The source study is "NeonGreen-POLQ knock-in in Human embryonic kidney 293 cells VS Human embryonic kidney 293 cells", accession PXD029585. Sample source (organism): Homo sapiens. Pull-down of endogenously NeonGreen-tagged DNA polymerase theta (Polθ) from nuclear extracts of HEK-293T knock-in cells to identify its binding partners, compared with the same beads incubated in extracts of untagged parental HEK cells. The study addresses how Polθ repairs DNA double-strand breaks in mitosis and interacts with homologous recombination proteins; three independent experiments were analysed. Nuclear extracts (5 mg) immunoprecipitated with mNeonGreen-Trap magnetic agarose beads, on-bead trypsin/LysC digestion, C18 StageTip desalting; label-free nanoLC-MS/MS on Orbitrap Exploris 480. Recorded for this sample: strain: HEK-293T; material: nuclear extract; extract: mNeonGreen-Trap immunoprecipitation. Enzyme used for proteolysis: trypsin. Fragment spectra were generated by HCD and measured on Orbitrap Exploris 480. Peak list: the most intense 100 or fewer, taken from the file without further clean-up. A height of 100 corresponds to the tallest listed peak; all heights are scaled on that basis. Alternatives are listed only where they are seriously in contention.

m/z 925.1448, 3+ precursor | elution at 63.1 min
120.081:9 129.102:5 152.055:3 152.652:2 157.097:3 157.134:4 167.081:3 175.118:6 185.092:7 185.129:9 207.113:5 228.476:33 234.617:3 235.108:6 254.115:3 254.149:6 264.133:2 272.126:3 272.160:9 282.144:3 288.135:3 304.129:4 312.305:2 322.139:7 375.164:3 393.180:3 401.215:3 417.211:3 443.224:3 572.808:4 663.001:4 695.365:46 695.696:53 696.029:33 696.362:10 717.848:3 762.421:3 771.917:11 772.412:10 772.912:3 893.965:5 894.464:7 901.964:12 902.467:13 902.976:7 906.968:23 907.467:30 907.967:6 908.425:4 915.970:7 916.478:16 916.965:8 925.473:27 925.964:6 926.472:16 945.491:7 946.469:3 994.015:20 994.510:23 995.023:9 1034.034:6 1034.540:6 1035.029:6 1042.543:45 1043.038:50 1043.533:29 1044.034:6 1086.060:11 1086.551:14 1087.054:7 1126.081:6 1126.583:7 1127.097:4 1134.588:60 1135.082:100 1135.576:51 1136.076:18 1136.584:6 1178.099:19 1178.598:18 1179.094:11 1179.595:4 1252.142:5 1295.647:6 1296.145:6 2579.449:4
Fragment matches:
  1135.082 y_22++ M+1
  1134.588 y_22++
  1135.576 y_22++ M+2
  1043.038 y_20++ M+1
  1042.543 y_20++
  1043.533 y_20++ M+2
  994.510 y_19++ M+1
  994.015 y_19++
  1178.099 y_23++
  1136.076 y_22++ M+3
  1178.598 y_23++ M+1
  771.917 y_15++
  1086.060 y_21++
  1179.094 y_23++ M+2
  772.412 y_15++ M+1
  185.129 b_2
  120.081 immonium F
  272.160 b_3
  322.139 int(SFS)
  945.491 y_18++
  1126.583 y_22-NH3++ M+1
  254.149 b_3-H2O
  1034.540 y_20-NH3++ M+1
  1034.034 y_20-NH3++
  1126.081 y_22-NH3++
  175.118 y_1
  1044.034 y_20++ M+3
  1179.595 y_23++ M+3
  304.129 int(SFS-H2O)
  157.134 a_2
  572.808 y_11++
  762.421 y_7
  772.912 y_15++ M+2
  393.180 int(ASFS)
  254.115 int(SPS-H2O)
  282.144 int(PSP)
  272.126 int(SPS)
  401.215 b_4-H2O
  264.133 int(PSP-H2O)
Assignment: LASFSPSPPSPYPTTVGPVESSGLRSR
Estimated probability: 0.99
Elemental formula: C123H193N33O40; Share of listed intensity explained: 55%; Residues the ladder does not order: L1-A2, S10-Y12, P13-V16, G17-E20, S21-S26